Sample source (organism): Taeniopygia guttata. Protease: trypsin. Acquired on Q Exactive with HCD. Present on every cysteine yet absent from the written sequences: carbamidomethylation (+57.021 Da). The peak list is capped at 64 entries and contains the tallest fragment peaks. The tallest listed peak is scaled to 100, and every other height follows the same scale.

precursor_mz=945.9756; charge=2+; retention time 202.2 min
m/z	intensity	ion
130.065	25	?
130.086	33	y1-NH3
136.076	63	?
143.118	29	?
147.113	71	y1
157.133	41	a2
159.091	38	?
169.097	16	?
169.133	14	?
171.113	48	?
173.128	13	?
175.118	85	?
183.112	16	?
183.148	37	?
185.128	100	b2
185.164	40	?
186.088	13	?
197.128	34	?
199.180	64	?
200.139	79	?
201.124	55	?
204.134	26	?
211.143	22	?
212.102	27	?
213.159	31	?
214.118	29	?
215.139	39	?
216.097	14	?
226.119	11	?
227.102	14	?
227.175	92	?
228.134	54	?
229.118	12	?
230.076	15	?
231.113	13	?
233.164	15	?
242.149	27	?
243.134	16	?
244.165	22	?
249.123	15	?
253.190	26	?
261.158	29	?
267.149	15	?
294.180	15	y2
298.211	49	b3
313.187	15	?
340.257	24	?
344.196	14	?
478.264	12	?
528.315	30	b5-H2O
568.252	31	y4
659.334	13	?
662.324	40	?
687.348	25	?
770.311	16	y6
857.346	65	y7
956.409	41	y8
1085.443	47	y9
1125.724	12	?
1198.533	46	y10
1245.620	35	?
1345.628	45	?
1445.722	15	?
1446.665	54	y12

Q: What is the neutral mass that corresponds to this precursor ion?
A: Evaluating 2 × (m/z − 1.00728) gives 1889.937 Da.

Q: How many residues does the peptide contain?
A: It has 16 residues.

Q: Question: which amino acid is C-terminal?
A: Lysine, symbol K.

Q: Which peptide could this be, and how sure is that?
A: ALLFTFLEVSSDCNFK
Estimated confidence: almost certain, 99%

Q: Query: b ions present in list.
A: b2 and b3.

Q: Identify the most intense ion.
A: m/z 185.128 is identified as b2, representing the first 2 residues (AL), charge 1+.

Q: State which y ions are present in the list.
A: y1, y2, y4, y6, y7, y8, y9, y10 and y12.